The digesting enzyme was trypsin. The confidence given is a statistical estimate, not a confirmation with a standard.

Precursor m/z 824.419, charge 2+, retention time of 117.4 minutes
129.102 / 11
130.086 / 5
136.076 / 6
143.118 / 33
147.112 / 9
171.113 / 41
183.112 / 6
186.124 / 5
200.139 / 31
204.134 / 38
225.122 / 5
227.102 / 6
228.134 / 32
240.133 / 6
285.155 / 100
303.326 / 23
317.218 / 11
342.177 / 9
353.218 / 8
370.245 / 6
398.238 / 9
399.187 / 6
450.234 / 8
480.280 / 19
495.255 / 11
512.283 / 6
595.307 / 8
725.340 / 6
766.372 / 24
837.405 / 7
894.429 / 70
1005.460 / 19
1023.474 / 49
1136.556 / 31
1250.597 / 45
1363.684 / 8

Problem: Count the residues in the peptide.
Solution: Peptide length = 16 residues.

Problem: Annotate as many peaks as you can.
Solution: 129.102 y1-H2O, 130.086 y1-NH3, 136.076 imm. Y, 143.118 a2, 147.112 y1, 171.113 b2, 186.124 y2-H2O, 200.139 IN-CO internal, 204.134 y2, 228.134 IN internal, 285.155 b3, 317.218 y3, 342.177 NIN internal, 370.245 a4, 398.238 b4, 480.280 y4, 495.255 b5-NH3, 512.283 b5, 595.307 y5, 766.372 y7, 837.405 y8, 894.429 y9, 1005.460 y10-H2O, 1023.474 y10, 1136.556 y11, 1250.597 y12, 1363.684 y13

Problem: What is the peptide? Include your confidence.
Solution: GININLEGAGNDYIGK
Chance of being right: 0.99
Lower-ranked matches: none found

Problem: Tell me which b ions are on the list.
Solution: b2, b3, b4 and b5.

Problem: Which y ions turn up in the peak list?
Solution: y1, y2, y3, y4, y5, y7, y8, y9, y10, y11, y12 and y13.

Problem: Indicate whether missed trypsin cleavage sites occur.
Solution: Zero.

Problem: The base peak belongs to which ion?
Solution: The ion b3 accounts for m/z 285.155: the first 3 residues (GIN), charge 1+.